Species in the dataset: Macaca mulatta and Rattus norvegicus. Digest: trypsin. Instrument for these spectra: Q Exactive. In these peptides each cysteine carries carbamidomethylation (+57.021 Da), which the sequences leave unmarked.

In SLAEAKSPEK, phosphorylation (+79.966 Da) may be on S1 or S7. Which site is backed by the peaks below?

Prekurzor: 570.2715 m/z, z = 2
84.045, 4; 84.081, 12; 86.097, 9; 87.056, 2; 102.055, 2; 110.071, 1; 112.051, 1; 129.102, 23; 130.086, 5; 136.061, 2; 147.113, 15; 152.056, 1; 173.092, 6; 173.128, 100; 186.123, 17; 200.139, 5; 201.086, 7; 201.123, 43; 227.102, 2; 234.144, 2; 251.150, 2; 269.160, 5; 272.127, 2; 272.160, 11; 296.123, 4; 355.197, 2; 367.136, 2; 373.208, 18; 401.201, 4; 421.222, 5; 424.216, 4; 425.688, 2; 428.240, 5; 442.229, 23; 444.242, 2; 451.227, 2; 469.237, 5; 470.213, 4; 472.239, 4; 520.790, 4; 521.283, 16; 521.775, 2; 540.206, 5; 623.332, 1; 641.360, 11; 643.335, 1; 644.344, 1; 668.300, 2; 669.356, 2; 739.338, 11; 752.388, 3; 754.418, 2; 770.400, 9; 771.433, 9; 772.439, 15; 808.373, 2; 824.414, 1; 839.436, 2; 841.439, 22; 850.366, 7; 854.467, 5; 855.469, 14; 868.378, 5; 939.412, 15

b2 at 201.123, y6 at 739.338 and y8 at 939.412 can be matched with the modification on S7, but not with it on S1. The modification is on S7: SLAEAKS[+79.9663]PEK.

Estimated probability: 99%
Labelled peaks: a2 (173.13), b2 (201.12), y4-H3PO4 (442.23), y1-H2O (129.10), y8-H3PO4 (841.44), y3 (373.21), precursor-H3PO4^2 (521.28), y1 (147.11), y8 (939.41), immonium K-NH3 (84.08), y6 (739.34), y6-H3PO4 (641.36), b3 (272.16), y7-H3PO4 (770.40), immonium L/I (86.10), AE internal (201.09), y7-H2O (850.37), AE-CO internal (173.09), y1-NH3 (130.09), y8-H3PO4^2 (421.22), AK internal (200.14), y4 (540.21), y7 (868.38), y8^2 (470.21), immonium E-H2O (84.05), b5 (472.24), b4 (401.20), y5 (668.30), immonium E (102.06), b7-H3PO4 (669.36), AKS[+79.9663] internal (367.14), PE internal (227.10), a5 (444.24), y7-H2O^2 (425.69), y3-H2O (355.20)